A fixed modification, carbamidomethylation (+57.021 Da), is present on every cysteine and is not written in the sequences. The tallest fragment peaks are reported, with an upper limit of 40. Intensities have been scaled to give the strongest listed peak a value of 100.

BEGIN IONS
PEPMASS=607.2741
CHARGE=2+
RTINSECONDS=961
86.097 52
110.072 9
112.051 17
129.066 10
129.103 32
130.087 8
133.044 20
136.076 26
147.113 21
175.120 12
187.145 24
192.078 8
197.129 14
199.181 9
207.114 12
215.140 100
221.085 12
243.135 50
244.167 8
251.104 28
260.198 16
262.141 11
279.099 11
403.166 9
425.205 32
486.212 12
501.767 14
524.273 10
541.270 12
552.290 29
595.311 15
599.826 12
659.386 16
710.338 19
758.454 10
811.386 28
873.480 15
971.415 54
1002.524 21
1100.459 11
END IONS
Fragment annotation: 215.140 [a2]; 971.415 [y8]; 86.097 [immonium L/I]; 243.135 [b2]; 129.103 [y1-H2O]; 425.205 [y3]; 811.386 [y7]; 251.104 [internal YD-CO]; 136.076 [immonium Y]; 147.113 [y1]; 133.044 [immonium C(cam)]; 710.338 [y6]; 595.311 [y5]; 486.212 [y8^2+]; 262.141 [y2]; 279.099 [internal YD]; 1100.459 [y9]; 524.273 [y4]; 403.166 [b3]; 130.087 [y1-NH3]
Leading candidate: LECTDAVYDK
Probability correct: 0.99
Other possibilities: -
Molecular formula: C51H80N12O20S | Calculated mass: 1212.5333 Da | Precursor mass error: +0.3 ppm | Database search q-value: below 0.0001 | Order taken from the database: none

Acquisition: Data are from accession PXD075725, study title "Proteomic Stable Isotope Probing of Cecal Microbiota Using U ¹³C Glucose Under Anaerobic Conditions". Conditions of this sample: organism: mouse cecal microbiota; treatment: 100% U-13C glucose labelling; medium: deoxygenated M9 medium with 0.3 g/L sodium thioglycolate; setting: anaerobic incubation. The protease used was trypsin. Acquisition details: instrument Orbitrap Fusion Lumos, fragmentation HCD.